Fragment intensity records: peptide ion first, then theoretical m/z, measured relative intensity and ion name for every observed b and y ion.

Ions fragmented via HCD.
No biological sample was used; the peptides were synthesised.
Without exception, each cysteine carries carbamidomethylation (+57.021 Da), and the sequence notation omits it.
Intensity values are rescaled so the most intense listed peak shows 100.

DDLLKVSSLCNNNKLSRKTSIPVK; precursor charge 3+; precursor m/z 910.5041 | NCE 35
147.113 43 y1
231.061 26 b2
246.181 19 y2
343.234 75 y3
344.145 100 b3
457.229 18 b4
543.350 6 y5
684.393 15 b6
772.493 5 y7
879.986 11 y15++
936.528 8 y16++
980.044 7 y17++
1023.560 39 y18++
1073.094 28 y19++
1137.142 20 y20++

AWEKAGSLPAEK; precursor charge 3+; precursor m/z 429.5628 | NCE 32
147.113 65 y1
222.626 29 y4++
258.124 7 b2
276.155 20 y2
347.193 26 y3
444.245 100 y4
450.761 11 y9++
506.267 11 b10++
515.261 10 b4
557.329 6 y5
586.298 4 b5
608.322 3 y11++
644.361 4 y6
701.383 22 y7
730.352 11 b7
772.420 29 y8
900.515 5 y9

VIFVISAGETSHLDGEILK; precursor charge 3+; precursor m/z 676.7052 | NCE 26
147.113 4 y1
213.160 30 b2
260.197 2 y2
360.228 23 b3
373.281 2 y3
459.297 10 b4
556.801 1 y10++
559.345 5 y5
572.381 1 b5
621.322 1 y11++
621.330 1 b12++
649.833 13 y12++
674.372 3 y6
685.352 16 y13++
728.868 54 y14++
785.410 76 y15++
787.456 3 y7
834.944 34 y16++
908.478 100 y17++
924.515 1 y8
965.020 3 y18++
1112.595 3 y10
1298.659 3 y12
1369.696 1 y13
1456.728 1 y14

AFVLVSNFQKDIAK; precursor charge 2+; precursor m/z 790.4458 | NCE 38
147.113 9 y1
218.150 12 y2
219.113 100 b2
318.181 70 b3
331.234 5 y3
431.265 10 b4
446.261 8 y4
482.267 1 y8++
525.783 4 y9++
530.334 1 b5
574.356 12 y5
575.317 2 y10++
631.859 1 y11++
849.483 6 y7
963.526 5 y8
1050.558 22 y9
1149.626 12 y10
1249.658 2 b11
1262.710 7 y11
1361.779 2 y12

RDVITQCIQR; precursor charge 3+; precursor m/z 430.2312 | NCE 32
175.119 49 y1
208.634 2 y3++
272.135 38 b2
288.650 3 y4++
293.171 7 b5++
303.178 39 y2
357.201 2 b6++
371.204 100 b3
403.203 1 y6++
416.262 45 y3
437.216 2 b7++
484.288 78 b4
576.292 86 y4
585.336 19 b5
704.351 24 y5
713.394 14 b6
805.398 13 y6
873.425 5 b7

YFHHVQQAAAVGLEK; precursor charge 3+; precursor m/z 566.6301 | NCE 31
147.113 20 y1
276.155 24 y2
311.139 13 b2
342.666 5 b5++
344.205 3 y7++
389.239 7 y3
406.696 40 b6++
446.261 62 y4
448.198 26 b3
470.725 79 b7++
506.243 67 b8++
541.762 35 b9++
545.329 51 y5
577.281 22 b10++
585.257 26 b4
616.366 72 y6
625.846 29 y12++
626.815 3 b11++
655.325 6 b12++
684.325 34 b5
687.404 100 y7
694.376 56 y13++
758.441 66 y8
767.910 20 y14++
812.384 39 b6
886.499 29 y9
940.442 7 b7
1011.480 5 b8
1014.558 11 y10
1113.626 11 y11
1153.554 6 b10
1250.685 5 y12
1309.644 3 b12

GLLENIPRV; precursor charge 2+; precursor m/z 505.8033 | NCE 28
118.086 1 y1
171.113 29 b2
274.187 5 y2
284.197 22 b3
299.687 1 y5++
364.208 1 y6++
371.240 79 y3
413.239 5 b4
420.751 17 y7++
447.264 1 b8++
477.293 1 y8++
484.324 22 y4
527.282 4 b5
598.367 96 y5
640.366 3 b6
727.410 100 y6
840.494 49 y7

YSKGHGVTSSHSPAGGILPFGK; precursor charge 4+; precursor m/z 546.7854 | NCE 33
147.113 25 y1
204.134 40 y2
224.631 10 y4++
251.103 7 b2
281.173 3 y5++
287.143 5 b5++
315.653 7 b6++
351.203 28 y3
365.188 6 b7++
379.198 3 b3
381.184 9 b11+++
410.195 11 b12+++
415.711 4 b8++
436.219 4 b4
448.255 100 y4
459.227 3 b9++
466.225 4 b14+++
478.782 21 y10++
485.232 6 b15+++
502.743 5 b10++
504.239 5 b16+++
561.340 16 y5
571.273 8 b11++
573.278 6 b5
614.789 17 b12++
630.299 5 b6
698.834 3 b14++
728.383 4 y15++
729.368 4 b7
755.855 25 b16++
788.466 18 y8
812.397 11 b17++
859.504 9 y9
956.556 11 y10
1004.480 4 b10
1043.588 3 y11

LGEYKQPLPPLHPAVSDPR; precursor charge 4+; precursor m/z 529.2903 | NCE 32
171.113 4 b2
175.119 6 y1
272.172 100 y2
300.155 3 b3
360.190 2 b6++
371.198 1 y7++
395.884 1 y11+++
408.716 6 b7++
463.219 2 b4
465.258 1 b8++
496.270 1 y9++
544.796 1 y10++
573.299 1 y5
591.314 3 b5
593.322 12 y11++
644.336 1 y6
698.391 1 y13++
719.372 19 b6
741.389 6 y7
816.425 2 b7
878.448 1 y8
929.509 1 b8
1088.585 1 y10